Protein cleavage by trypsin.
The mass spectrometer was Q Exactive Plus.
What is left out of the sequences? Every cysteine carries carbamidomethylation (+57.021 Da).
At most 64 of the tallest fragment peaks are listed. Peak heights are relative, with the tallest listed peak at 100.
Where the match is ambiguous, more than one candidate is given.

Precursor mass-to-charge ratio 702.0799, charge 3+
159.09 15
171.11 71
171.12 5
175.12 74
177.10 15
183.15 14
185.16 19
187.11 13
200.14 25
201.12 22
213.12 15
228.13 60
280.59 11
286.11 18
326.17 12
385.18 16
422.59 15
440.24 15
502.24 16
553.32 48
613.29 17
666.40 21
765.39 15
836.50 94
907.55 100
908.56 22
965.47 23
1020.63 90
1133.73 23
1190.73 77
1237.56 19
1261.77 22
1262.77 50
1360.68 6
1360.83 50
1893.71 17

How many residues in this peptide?
23 residues in total.

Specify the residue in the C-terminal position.
The residue is arginine (R).

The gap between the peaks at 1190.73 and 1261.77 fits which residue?
Measured gap 71.04 versus residue mass 71.04: a match to alanine (A).

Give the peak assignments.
{"y1": 175.12, "y4": 440.24, "y5": 553.32, "y6": 666.40, "y8": 836.50, "y9": 907.55, "y10": 1020.63, "y11": 1133.73, "y12": 1190.73, "y13": 1261.77, "y14": 1360.83, "b2": 171.11, "b3": 228.13, "b8-H2O": 613.29, "a3": 200.14}

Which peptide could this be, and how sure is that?
GLGSSSAAIVAGIIAGLILAGHR
Confidence: 0.99

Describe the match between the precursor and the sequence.
Error in ppm: +0.7 (calculated m/z 702.0794).

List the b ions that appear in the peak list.
b2 and b3.

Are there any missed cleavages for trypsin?
Zero missed sites.